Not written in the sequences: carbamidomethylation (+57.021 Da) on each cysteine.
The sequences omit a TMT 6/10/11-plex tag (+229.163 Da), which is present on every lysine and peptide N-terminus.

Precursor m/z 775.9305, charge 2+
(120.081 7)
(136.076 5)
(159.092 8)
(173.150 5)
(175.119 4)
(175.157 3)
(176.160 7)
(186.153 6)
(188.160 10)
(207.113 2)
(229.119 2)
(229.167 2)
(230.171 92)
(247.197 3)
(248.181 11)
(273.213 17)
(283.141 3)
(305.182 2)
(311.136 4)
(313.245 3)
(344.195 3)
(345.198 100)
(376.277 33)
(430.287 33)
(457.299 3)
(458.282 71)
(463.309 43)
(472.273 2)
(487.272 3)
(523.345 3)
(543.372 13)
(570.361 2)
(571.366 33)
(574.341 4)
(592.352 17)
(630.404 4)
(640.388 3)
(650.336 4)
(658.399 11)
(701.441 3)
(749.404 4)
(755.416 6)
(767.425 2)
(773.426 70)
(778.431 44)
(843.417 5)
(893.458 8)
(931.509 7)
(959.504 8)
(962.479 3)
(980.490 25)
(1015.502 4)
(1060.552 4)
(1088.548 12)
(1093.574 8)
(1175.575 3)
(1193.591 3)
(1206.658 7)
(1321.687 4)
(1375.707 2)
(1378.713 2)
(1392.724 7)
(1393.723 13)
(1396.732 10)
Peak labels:
  376.277 y1 +K
  463.309 y2 +S
  592.352 y3 +E
  778.431 y4 +W
  893.458 y5 +D
  980.490 y6 +S
  1093.574 y7 +I
  1206.658 y8 +L
  345.198 b1 +D
  458.282 b2 +L
  571.366 b3 +I
  658.399 b4 +S
  773.426 b5 +D
  959.504 b6 +W
  1088.548 b7 +E
  1175.575 b8 +S
  574.341 y3-H2O
  962.479 y6-H2O
  640.388 b4-H2O
  755.416 b5-H2O
  430.287 a2
  543.372 a3
  630.404 a4
  931.509 a6
  1060.552 a7
  159.092 imm W
  230.171 cleaved tag
Proposed peptide: DLISDWESK
Confidence in the match: 0.99
Modifications: only the fixed ones; Chemical formula: C64[13C]8H113N13[15N]2O22; Monoisotopic mass: 1549.8394 Da; Explained intensity: 79%; Backbone bonds with an ion: 8 of 8; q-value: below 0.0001; Protein match: Microtubule-actin cross-linking factor 1, isoforms 1/2/3/4 (Macf1, Q9QXZ0); Residues: 4333-4341; Taxon: Mus musculus; Observed mass: 1549.846 Da

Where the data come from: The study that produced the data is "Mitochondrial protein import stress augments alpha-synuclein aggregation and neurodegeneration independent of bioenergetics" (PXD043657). Sampled organism(s): Mus musculus. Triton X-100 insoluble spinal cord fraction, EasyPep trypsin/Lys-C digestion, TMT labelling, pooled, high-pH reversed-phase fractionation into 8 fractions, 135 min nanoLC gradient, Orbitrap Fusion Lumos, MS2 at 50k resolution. Recorded for this sample: material: spinal cord, Triton X-100 insoluble fraction; extract: 0.5% Triton X-100 insoluble fraction. The proteins underwent trypsin digestion. For these measurements the instrument was Orbitrap Fusion Lumos.